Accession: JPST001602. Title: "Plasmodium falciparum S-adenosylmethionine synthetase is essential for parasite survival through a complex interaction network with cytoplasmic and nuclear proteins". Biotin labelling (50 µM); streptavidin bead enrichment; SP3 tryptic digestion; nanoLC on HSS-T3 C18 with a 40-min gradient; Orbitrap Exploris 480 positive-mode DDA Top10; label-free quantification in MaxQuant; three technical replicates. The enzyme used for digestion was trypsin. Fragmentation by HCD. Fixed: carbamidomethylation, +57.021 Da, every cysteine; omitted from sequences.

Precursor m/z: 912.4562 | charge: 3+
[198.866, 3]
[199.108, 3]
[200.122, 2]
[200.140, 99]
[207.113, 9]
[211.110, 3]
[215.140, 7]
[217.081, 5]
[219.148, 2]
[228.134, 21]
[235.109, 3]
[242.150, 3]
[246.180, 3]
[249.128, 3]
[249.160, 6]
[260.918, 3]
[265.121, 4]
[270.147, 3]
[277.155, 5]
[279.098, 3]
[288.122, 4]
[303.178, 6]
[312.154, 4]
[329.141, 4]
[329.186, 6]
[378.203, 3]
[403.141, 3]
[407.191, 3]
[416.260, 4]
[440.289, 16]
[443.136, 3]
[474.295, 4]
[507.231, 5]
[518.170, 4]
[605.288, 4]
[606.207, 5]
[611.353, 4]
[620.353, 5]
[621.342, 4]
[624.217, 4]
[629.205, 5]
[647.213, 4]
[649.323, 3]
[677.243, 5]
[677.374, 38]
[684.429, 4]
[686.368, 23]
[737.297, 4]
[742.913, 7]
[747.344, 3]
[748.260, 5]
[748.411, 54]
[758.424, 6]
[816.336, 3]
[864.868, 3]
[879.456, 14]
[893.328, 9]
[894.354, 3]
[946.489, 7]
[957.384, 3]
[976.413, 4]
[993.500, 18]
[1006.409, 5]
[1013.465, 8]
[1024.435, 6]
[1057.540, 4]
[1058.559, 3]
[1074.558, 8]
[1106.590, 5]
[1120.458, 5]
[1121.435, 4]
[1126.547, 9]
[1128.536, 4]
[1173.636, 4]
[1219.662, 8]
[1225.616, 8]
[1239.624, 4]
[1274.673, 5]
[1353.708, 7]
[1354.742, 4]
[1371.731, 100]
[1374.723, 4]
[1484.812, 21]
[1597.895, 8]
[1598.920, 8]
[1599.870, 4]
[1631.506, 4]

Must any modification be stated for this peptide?
None to report.

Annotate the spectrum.
246.180 [y2], 474.295 [y4], 611.353 [y5], 758.424 [y6], 946.489 [y8], 1074.558 [y9], 1173.636 [y10], 1274.673 [y11], 1371.731 [y12], 686.368 [y12++], 1484.812 [y13], 742.913 [y13++], 1597.895 [y14], 228.134 [b2], 329.186 [b3], 1057.540 [y9-NH3], 1353.708 [y12-H2O], 211.110 [b2-NH3], 312.154 [b3-NH3], 957.384 [b9-H2O], 1120.458 [b10-H2O], 1121.435 [b10-NH3], 200.140 [a2], 199.108 [int. PT], 215.140 [int. IT], 217.081 [int. TD], 249.160 [int. YI-CO], 265.121 [int. TY], 277.155 [int. YI], 288.122 [int. TDA], 378.203 [int. TYI]

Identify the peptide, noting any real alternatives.
NITDADDETYIIPTVQSTFHDIVK
Probability correct: 0.99

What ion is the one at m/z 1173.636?
It is y10 at m/z 1173.636: the last 10 residues (VQSTFHDIVK), charge 1+.

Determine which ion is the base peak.
The signal at m/z 1371.731 corresponds to y12, namely the last 12 residues (PTVQSTFHDIVK), charge 1+.

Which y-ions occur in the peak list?
y2, y4, y5, y6, y8, y9, y10, y11, y12, y13 and y14.